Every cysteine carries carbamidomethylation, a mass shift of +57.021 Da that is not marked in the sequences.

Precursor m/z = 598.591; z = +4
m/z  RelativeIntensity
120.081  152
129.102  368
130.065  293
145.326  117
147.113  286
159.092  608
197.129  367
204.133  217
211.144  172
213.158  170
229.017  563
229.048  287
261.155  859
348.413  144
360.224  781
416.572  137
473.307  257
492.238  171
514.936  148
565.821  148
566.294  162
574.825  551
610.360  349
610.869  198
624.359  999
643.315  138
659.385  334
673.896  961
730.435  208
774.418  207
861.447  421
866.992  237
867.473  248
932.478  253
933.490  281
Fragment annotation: 147.113: y1 +K, 204.133: y2 +G, 261.155: y3 +G, 360.224: y4 +V, 473.307: y5 +L, 659.385: y6 +W, 774.418: y7 +D, 861.447: y8 +S, 932.478: y9 +A, 197.129: b2 +VP, 574.825: b11 2+, 624.359: b12 2+ +V, 416.572: b12 3+, 673.896: b13 2+ +V, 730.435: b14 2+ +I, 866.992: b17 2+ +ASD, 129.102: y1-H2O, 565.821: b11-H2O 2+, 211.144: internal-PL, 213.158: internal-VI, 159.092: Imm-W
Suggested sequence: VPLTSLKSHQGVVIASDWLVGGK
ID confidence: 0.99
Other contenders: none in contention
Formula: C109H179N29O31; Monoisotopic mass: 2390.3322 Da; Bond coverage: 13 of 22; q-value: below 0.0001; Protein match: WD repeat-containing protein 37 (WDR37, Q9Y2I8); Position in protein: 272-294; Measured neutral mass: 2390.335 Da; Stretches of unproven order: V1-P2, L3-G11

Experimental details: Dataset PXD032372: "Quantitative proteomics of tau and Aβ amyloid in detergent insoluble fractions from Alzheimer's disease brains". The analysed material came from Homo sapiens. Conditions of this sample: material: frontal cortex; clinical group: Alzheimer's disease. Digestion was done with trypsin. Acquisition: HCD on Orbitrap Eclipse.